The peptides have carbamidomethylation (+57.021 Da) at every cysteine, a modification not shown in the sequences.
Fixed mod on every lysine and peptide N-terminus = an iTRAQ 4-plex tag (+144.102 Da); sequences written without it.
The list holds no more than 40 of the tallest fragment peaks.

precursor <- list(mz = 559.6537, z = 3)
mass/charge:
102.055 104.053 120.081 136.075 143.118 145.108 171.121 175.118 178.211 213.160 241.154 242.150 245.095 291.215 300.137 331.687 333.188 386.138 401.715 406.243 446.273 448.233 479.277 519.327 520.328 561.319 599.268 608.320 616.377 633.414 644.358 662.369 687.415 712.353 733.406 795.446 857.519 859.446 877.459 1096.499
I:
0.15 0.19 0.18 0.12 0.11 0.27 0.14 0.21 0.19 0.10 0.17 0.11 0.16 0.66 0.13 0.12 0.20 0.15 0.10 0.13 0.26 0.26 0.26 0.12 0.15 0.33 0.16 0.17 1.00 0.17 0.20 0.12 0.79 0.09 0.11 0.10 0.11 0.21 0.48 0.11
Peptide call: M[Oxidation]GVITASGLAGLLSAR, high, 99%
Molecular formula: C69[13C]3H129N20[15N]O22S
Calculated monoisotopic mass: 1675.9413 Da
Precursor mass error: -1.2 ppm
Bond coverage: 11 of 15
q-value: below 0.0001
Peaks accounted for: 616.377: y6; 687.415: y7; 877.459: b8; 561.319: b4; 145.108: tag ion; 448.233: b3; 446.273: y4; 175.118: y1; 859.446: b8-H2O; 333.188: y3; 644.358: b5-H2O; 104.053: immonium M; 662.369: b5; 857.519: y9; 733.406: b6; 242.150: internal GLA; 213.160: internal VI

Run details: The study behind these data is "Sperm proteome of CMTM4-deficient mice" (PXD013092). Sample from Mus musculus. Sample conditions: material: sperm; itraq mix: Cmtm4 knockout and wild type. Proteins were digested with trypsin. Measurements were performed with Q Exactive as the instrument.